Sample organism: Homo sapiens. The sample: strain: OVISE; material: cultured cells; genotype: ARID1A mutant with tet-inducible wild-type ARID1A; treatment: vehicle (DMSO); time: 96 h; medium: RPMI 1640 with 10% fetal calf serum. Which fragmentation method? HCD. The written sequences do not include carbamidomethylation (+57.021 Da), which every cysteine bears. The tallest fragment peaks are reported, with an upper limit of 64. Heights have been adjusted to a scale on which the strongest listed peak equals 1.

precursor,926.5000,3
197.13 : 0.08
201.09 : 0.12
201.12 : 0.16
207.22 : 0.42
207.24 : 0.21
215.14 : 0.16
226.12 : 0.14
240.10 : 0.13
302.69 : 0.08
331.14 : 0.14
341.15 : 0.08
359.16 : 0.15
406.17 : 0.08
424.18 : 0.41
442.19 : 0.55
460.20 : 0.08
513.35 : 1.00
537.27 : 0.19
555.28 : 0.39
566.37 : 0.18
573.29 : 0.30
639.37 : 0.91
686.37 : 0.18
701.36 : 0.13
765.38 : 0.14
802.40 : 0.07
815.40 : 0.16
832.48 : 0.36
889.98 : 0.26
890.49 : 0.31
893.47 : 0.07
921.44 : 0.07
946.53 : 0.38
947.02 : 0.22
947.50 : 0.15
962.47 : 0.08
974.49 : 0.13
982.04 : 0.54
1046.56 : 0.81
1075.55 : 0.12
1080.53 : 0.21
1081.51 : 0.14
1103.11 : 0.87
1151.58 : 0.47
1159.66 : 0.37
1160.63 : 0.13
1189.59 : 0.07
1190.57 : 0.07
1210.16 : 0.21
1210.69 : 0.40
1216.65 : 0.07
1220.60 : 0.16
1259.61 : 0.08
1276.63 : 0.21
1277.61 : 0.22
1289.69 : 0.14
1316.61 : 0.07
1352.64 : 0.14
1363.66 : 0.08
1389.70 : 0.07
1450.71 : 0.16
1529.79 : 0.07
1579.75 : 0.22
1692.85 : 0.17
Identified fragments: 197.13 -> internal TL-H2O, 201.09 -> b2, 215.14 -> internal TL, 240.10 -> b3-H2O, 341.15 -> b4-H2O, 359.16 -> b4, 442.19 -> b5-H2O, 460.20 -> b5, 513.35 -> y4, 555.28 -> b6-H2O, 573.29 -> b6, 639.37 -> y11(2+), 686.37 -> b7, 815.40 -> b8, 832.48 -> y14(2+), 889.98 -> y15(2+), 890.49 -> y15(2+) iso1, 946.53 -> y16(2+), 982.04 -> y17(2+), 1046.56 -> y18(2+), 1075.55 -> b20(2+), 1103.11 -> y19(2+), 1159.66 -> y20(2+), 1210.16 -> y21(2+)
Putative peptide: [Acetyl]-ASGTTLLEALDCILPPTRPTDKPLR (firm, 99%)
Modified residues: acetylation on the N-terminus
Residues the ladder does not order: A1-S2, G3-T4, C12-L14, P15-T20, K22-R25